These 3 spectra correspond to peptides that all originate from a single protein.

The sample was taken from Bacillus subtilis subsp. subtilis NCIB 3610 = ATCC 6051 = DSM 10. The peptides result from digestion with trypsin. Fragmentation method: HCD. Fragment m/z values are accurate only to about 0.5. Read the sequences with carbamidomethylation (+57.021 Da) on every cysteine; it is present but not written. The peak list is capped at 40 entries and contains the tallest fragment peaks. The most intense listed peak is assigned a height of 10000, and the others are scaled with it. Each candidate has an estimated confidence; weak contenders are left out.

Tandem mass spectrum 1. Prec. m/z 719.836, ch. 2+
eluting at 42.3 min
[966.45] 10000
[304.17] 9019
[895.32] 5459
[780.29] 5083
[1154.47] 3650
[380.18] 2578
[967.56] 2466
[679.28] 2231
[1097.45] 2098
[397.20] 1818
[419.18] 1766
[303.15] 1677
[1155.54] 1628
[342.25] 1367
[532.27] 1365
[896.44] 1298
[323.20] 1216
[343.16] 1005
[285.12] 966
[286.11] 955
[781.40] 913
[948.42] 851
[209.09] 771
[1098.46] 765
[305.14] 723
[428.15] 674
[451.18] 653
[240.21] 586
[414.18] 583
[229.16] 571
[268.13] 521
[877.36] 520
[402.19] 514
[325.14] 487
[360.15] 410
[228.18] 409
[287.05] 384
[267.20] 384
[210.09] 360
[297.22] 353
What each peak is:
- 304.17: y2
- 419.18: y3
- 532.27: y4
- 679.28: y5
- 780.29: y6
- 895.32: y7
- 966.45: y8
- 1097.45: y9
- 1154.47: y10
- 285.12: b3
- 342.25: b4
- 402.19: y3-17
- 877.36: y7-18
- 948.42: y8-18
- 267.20: b3-18
- 268.13: b3-17
- 325.14: b4-17
- 781.40: y6 M+1
- 896.44: y7 M+1
- 967.56: y8 M+1
- 1098.46: y9 M+1
- 1155.54: y10 M+1
Suggested sequence: GLNGMADTFIDER (near certain)

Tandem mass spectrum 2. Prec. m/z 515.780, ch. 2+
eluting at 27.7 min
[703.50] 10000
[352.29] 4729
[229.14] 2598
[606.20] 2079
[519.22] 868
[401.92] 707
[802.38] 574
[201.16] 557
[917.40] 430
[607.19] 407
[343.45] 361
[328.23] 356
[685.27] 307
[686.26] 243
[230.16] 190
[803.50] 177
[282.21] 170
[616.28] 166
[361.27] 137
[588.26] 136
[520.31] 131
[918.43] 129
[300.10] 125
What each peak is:
- 361.27: y3
- 519.22: y5
- 606.20: y6
- 703.50: y7
- 352.29: y7^2
- 802.38: y8
- 401.92: y8^2
- 917.40: y9
- 229.14: b2
- 328.23: b3
- 588.26: y6-18
- 685.27: y7-18
- 201.16: a2
- 520.31: y5 M+1
- 607.19: y6 M+1
- 803.50: y8 M+1
- 918.43: y9 M+1
Suggested sequence: LDVPSGTSVR (near certain)

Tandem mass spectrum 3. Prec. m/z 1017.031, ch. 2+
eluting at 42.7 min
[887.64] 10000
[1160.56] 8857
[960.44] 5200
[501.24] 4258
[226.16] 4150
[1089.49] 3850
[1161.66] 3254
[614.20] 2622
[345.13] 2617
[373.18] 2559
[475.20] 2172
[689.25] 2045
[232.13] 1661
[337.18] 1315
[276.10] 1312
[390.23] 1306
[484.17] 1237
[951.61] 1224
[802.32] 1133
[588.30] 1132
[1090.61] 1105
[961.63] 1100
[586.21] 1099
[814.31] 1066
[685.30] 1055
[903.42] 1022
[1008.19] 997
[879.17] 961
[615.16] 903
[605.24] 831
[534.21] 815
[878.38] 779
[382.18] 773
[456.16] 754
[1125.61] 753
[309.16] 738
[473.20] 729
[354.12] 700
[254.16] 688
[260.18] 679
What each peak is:
- 475.20: y4
- 588.30: y5
- 689.25: y6
- 802.32: y7
- 903.42: y8
- 960.44: y9
- 1089.49: y10
- 1160.56: y11
- 887.64: y17^2
- 951.61: y18^2
- 260.18: b2
- 473.20: b9^2
- 878.38: y17-18^2
- 614.20: b6-18
- 232.13: y2 or a2
- 1008.19: prec-18^2
- 961.63: y9 M+1
- 1090.61: y10 M+1
- 1161.66: y11 M+1
Suggested sequence: MKPGAFQIAEGTITINEGR (near certain)

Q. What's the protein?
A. Urease subunit beta (ureB, P71035).

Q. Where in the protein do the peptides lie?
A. MKPGAFQIAEGTITINEGR (1-19), LDVPSGTSVR (61-70), GLNGMADTFIDER (92-104).

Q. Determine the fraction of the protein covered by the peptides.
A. Sequence coverage: 42/124 residues, 34%.